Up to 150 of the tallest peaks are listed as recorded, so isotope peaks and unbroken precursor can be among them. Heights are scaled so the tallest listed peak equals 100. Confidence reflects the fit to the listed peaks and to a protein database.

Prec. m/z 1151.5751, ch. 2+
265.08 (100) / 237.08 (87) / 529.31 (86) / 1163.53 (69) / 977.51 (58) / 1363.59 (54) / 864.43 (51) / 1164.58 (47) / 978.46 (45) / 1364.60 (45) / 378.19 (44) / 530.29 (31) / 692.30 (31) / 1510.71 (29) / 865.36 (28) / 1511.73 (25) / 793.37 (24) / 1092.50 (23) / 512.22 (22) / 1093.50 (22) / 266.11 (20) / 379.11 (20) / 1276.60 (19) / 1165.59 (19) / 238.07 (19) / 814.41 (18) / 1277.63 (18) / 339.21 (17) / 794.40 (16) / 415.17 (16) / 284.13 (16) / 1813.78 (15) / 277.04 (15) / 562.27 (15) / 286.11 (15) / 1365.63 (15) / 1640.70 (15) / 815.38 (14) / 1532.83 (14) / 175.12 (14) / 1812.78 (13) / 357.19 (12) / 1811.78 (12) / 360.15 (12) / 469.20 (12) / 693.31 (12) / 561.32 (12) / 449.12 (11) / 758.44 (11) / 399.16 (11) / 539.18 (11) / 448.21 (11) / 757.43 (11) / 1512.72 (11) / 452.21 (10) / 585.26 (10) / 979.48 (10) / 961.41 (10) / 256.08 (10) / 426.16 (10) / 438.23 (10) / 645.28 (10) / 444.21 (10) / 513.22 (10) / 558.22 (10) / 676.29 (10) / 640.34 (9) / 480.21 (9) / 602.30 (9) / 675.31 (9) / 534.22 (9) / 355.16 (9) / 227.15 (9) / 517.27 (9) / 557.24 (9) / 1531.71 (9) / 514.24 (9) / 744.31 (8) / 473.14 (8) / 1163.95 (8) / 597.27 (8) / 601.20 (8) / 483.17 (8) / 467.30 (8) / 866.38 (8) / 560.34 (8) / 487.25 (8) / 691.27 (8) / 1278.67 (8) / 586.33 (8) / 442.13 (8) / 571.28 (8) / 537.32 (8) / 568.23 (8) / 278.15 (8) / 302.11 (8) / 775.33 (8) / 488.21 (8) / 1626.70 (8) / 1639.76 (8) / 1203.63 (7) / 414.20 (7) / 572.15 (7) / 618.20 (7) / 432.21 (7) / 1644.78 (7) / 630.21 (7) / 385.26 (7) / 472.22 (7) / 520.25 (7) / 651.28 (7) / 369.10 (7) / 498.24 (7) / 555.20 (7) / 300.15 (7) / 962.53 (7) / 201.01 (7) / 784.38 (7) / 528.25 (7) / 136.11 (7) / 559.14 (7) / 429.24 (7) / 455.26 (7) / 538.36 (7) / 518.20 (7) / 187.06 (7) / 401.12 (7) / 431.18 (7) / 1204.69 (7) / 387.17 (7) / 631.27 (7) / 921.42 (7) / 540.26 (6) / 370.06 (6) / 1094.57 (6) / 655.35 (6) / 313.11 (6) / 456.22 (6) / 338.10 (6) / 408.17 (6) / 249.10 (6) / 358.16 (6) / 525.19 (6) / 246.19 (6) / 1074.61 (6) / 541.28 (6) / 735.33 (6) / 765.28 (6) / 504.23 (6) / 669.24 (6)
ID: TYLLGDEFSIADIATYPWAR (very high)
Chemical formula: C108H156N24O32; Theoretical neutral mass: 2301.1317 Da; Precursor error: +1.7 ppm; Backbone bonds with an ion: 17 of 19; Species: Trichodesmium erythraeum; Residues whose order the peaks leave open: T1-Y2, G5-D6
Labelled peaks: 136.11 is imm. Y, 175.12 is y1+, 237.08 is a2+, 246.19 is y2+, 265.08 is b2+, 360.15 is b3-H2O+, 378.19 is b3+, 414.20 is y3-H2O+, 415.17 is y3-NH3+, 432.21 is y3+, 473.14 is b4-H2O+, 512.22 is y4-NH3+, 513.22 is y4-NH3+ 13C, 520.25 is a5+, 529.31 is y4+, 530.29 is y4+ 13C, 645.28 is b6-H2O+, 675.31 is y5-NH3+, 692.30 is y5+, 693.31 is y5+ 13C, 793.37 is y6+, 794.40 is y6+ 13C, 864.43 is y7+, 865.36 is y7+ 13C, 921.42 is b8-H2O+, 977.51 is y8+, 978.46 is y8+ 13C, 1092.50 is y9+, 1163.53 is y10+, 1276.60 is y11+, 1277.63 is y11+ 13C, 1363.59 is y12+, 1364.60 is y12+ 13C, 1510.71 is y13+, 1511.73 is y13+ 13C, 1639.76 is y14+, 1811.78 is y16+, 1812.78 is y16+ 13C

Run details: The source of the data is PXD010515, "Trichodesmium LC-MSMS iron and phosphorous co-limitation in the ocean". The sample under study is from Trichodesmium erythraeum IMS101. Experimental condition: strain: IMS101. The proteins had been digested by trypsin. Acquired on Orbitrap Fusion. Fragment m/z values are accurate only to about 0.5.